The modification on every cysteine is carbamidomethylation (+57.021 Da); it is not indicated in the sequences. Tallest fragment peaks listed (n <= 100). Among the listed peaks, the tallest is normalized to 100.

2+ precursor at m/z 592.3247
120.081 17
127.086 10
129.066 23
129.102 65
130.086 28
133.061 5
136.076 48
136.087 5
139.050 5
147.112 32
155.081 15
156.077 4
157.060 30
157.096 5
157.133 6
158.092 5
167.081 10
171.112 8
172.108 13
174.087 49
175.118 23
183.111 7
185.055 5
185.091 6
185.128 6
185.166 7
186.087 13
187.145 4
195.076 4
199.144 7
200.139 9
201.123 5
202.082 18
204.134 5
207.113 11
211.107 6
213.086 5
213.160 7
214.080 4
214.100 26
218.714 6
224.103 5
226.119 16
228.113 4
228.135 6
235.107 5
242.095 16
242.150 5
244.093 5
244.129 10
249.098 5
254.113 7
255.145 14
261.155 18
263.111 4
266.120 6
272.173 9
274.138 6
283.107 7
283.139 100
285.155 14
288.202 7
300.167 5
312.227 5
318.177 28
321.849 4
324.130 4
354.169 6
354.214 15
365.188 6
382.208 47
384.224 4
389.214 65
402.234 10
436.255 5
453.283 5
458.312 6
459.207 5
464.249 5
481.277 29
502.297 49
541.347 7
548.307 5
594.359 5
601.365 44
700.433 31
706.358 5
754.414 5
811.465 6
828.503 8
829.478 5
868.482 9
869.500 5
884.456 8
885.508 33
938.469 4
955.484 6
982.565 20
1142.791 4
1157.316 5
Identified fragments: 147.112 y(1), 261.155 y(2), 318.177 y(3), 389.214 y(4), 502.297 y(5), 601.365 y(6), 700.433 y(7), 885.508 y(9), 982.565 y(10), 202.082 b(2), 129.102 y(1)-H2O, 130.086 y(1)-NH3, 244.129 y(2)-NH3, 300.167 y(3)-H2O, 811.465 y(8)-NH3, 868.482 y(9)-NH3, 185.055 b(2)-NH3, 174.087 a(2), 242.150 int. IAG, 283.139 int. PGQ, 285.155 int. GQV, 312.227 int. VVI, 382.208 int. PGQV, 384.224 int. GQVV, 481.277 int. PGQVV, 594.359 int. PGQVVI
Peptide: NSPGQVVIAGNK
Confidence: confident
Modified residues: none
Molecular formula: C50H86N16O17
Precursor mass error: -0.7 ppm
Intensity explained: 54%
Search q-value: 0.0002
Species: Proteus mirabilis
Observed mass: 1182.635 Da
Peptide ends: one end was not made by the enzyme
Residues whose order the peaks leave open: N1-S2, G4-Q5

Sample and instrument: Species in the dataset: Candida albicans and Proteus mirabilis HI4320. Recorded for this sample: strain: HI4320; medium: KBM cell culture medium; treatment: none (unconditioned medium); time: 5 h. Digestion enzyme: trypsin. For these measurements the instrument was Q Exactive HF.